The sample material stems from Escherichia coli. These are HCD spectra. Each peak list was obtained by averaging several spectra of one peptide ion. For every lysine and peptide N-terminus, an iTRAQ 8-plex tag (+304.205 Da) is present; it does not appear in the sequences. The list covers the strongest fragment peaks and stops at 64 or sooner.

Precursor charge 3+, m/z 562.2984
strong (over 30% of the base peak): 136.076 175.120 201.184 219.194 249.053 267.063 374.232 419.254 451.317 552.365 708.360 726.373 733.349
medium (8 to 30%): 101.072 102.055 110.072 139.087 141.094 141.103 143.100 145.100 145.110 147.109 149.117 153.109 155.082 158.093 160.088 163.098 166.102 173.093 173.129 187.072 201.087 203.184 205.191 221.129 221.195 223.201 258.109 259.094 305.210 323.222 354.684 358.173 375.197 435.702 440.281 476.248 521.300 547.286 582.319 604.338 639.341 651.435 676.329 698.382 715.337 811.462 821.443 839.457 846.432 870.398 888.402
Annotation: [(175.120, "y1 +R"), (375.197, "y3 +AE"), (476.248, "y4 +T"), (547.286, "y5 +A"), (676.329, "y6 +E"), (733.349, "y7 +G"), (846.432, "y8 +I"), (419.254, "b1 +N"), (582.319, "b2 +Y"), (639.341, "b3 +G"), (726.373, "b4 +S"), (839.457, "b5 +L"), (158.093, "y1-NH3"), (358.173, "y3-NH3"), (715.337, "y7-H2O"), (708.360, "b4-H2O"), (821.443, "b5-H2O"), (698.382, "a4"), (811.462, "a5"), (258.109, "internal GEA"), (102.055, "imm. E"), (136.076, "imm. Y"), (305.210, "cleaved tag")]
Rank 1: NYGSLIGEATAER, 0.99
Chemical formula: C65[13C]7H117N20[15N]O25; Source protein: Cell shape-determining protein MreB (mreB, P0A9X4); Organism: Escherichia coli; Residues the ladder does not order: A11-E12